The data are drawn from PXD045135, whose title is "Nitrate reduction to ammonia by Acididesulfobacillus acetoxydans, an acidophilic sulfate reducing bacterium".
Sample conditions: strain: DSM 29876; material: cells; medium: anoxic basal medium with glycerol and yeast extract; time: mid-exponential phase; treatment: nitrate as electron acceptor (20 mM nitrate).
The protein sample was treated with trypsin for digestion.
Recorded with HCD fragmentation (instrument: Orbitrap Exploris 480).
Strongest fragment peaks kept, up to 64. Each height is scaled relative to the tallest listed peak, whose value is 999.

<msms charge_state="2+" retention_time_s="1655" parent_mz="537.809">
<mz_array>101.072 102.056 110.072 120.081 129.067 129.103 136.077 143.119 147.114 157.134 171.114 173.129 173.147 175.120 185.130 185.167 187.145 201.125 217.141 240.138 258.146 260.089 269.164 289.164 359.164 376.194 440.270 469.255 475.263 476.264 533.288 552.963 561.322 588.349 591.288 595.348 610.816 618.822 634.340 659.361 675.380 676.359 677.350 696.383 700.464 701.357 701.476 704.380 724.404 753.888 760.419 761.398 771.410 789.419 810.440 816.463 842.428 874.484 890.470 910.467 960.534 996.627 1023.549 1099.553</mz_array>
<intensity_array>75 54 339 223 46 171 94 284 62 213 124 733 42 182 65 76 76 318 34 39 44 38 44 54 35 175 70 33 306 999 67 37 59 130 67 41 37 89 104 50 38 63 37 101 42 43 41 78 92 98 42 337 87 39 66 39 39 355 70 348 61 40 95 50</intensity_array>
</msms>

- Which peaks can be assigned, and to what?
  120.081 = Imm-F; 143.119 = int. LG-CO; 171.114 = int. LG; 173.129 = a2; 175.120 = y1; 201.125 = b2; 476.264 = y4; 591.288 = y5; 704.380 = y6; 761.398 = y7; 874.484 = y8

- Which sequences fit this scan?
  #1 TVLGLDPGFR (0.90)

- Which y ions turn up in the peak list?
  y1, y4, y5, y6, y7 and y8.